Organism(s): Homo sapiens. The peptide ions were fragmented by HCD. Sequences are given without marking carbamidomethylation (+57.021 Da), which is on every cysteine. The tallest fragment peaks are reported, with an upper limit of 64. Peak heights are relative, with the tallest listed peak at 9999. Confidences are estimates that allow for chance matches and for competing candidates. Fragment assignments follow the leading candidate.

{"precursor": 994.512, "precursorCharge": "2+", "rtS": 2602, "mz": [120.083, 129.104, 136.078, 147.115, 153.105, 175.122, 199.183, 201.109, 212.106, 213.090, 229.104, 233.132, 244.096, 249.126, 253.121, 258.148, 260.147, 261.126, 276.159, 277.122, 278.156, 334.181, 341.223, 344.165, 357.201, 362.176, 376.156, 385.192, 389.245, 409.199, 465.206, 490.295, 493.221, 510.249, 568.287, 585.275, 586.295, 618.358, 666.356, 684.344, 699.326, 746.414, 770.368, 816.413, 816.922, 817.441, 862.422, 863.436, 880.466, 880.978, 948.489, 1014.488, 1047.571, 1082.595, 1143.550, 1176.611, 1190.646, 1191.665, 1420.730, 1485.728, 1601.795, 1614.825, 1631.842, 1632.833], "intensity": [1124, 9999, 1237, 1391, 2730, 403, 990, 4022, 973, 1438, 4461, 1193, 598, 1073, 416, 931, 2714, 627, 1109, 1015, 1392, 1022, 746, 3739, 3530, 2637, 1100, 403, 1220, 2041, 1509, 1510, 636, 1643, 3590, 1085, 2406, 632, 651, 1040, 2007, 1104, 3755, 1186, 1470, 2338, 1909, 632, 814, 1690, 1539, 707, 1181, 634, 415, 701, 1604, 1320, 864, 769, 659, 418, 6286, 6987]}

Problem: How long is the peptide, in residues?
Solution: Its length is 18 residues.

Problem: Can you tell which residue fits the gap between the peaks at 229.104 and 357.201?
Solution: Measured gap 128.097 versus residue mass 128.095: a match to lysine (K).

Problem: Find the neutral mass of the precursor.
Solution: By the relation M = (m/z − 1.00728) × 2, M is 1987.009 Da.

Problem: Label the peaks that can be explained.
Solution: [(120.083, "Imm-F"), (129.104, "y1-H2O"), (147.115, "y1"), (201.109, "a2"), (212.106, "int. PGG"), (229.104, "b2"), (258.148, "y2-H2O"), (276.159, "y2"), (357.201, "b3"), (389.245, "y3"), (490.295, "y4"), (585.275, "int. PGGPFE"), (586.295, "b11 2+"), (618.358, "y5"), (746.414, "y6"), (816.413, "y15 2+"), (816.922, "y15 2+ isotope"), (817.441, "y7"), (880.466, "y16 2+"), (948.489, "y8"), (1047.571, "y9"), (1176.611, "y10"), (1420.730, "y12"), (1614.825, "y15-NH3"), (1631.842, "y15"), (1632.833, "y15 isotope")]

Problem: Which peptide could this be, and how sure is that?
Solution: PMKPGGPFEVMAQQTLEK
Match confidence: very strong, 99%

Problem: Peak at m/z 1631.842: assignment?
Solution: m/z 1631.842 is assigned as y15, that is, the last 15 residues (PGGPFEVMAQQTLEK), charge 1+.

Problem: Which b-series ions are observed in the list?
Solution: b2, b3 and b11.

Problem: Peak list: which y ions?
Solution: y1, y2, y3, y4, y5, y6, y7, y8, y9, y10, y12, y15 and y16.

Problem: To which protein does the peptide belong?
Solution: Sialate O-acetylesterase (SIAE, Q9HAT2), residues 88 to 105.